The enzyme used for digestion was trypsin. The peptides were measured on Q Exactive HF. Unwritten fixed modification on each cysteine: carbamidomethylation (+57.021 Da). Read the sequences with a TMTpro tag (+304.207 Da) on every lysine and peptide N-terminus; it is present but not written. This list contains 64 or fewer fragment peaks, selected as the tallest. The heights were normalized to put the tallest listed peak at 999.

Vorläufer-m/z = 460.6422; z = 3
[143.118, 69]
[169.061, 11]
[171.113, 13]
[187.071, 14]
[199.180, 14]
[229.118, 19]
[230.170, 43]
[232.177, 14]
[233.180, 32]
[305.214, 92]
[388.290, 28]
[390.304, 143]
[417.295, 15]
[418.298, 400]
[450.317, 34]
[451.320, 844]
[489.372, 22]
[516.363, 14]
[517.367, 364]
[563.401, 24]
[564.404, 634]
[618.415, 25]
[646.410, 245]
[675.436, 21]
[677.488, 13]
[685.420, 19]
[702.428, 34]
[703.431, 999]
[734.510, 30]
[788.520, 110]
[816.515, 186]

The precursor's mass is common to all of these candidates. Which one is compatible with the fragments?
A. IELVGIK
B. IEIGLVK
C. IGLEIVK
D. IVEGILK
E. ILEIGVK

Choice D, IVEGILK. Count the b and y ions that match: 5 for A, 3 for B, 2 for C, 9 for D and 2 for E.

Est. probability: 99%
Explained peaks: 703.43 b4; 451.32 y1; 564.40 y2; 418.30 b1; 517.37 b2; 646.41 b3; 816.52 b5; 390.30 a1; 788.52 a5; 305.21 tag ion; 143.12 internal-GI-CO; 734.51 y4; 618.42 a3; 489.37 a2; 675.44 a4; 229.12 internal-VE; 685.42 b4-H2O; 187.07 internal-EG; 677.49 y3; 171.11 internal-GI; 169.06 internal-EG-H2O